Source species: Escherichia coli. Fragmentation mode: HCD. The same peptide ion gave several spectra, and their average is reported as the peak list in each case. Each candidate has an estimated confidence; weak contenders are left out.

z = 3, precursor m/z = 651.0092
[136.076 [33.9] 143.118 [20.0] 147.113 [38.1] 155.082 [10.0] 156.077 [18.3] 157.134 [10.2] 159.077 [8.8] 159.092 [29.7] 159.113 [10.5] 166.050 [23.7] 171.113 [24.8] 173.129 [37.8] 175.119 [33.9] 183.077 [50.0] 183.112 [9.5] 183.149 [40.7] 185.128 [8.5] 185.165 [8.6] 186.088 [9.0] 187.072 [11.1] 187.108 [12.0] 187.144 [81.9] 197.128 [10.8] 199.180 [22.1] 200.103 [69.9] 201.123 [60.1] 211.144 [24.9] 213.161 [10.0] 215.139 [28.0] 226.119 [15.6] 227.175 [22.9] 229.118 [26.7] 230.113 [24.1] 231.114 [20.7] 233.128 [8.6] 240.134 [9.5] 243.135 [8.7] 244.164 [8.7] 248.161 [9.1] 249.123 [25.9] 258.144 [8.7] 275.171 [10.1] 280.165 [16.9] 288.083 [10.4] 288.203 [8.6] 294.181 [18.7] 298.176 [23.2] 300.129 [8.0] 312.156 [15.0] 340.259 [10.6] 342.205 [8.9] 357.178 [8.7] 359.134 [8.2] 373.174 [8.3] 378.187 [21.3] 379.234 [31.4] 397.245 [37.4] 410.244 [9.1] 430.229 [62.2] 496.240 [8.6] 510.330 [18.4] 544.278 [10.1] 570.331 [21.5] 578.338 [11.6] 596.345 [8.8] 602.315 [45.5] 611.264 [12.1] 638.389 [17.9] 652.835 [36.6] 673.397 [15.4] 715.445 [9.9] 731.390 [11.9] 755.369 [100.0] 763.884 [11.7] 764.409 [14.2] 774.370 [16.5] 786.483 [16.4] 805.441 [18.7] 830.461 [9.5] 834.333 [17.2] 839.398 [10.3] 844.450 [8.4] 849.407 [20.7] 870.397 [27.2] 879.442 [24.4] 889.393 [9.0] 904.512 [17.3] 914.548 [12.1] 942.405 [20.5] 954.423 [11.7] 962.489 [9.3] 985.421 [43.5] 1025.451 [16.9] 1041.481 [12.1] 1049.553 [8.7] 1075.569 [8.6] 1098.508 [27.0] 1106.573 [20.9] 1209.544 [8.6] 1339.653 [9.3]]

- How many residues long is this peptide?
  18 residues.

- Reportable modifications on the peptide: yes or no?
  None to report.

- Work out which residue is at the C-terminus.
  Residue: lysine (K).

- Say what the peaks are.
  y1 +K 147.11, y4 +PGE 430.23, y5 +N 544.28, y7 +PN 755.37, y7^2+ 378.19, y8 +D 870.40, y9 +D 985.42, y10 +I 1098.51, y12 +IQ 1339.65, b2 +AQ 200.10, y2-H2O 258.14, y11-NH3 1209.54, b2-NH3 183.08, internal QID 357.18

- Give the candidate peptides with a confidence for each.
  #1 AQLISVIQIDDPNNPGEK [high]

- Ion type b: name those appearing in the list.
  b2.

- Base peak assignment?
  You are looking at y7 at m/z 755.369, which corresponds to the last 7 residues (PNNPGEK), charge 1+.

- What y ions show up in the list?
  y1, y4, y5, y7, y8, y9, y10 and y12.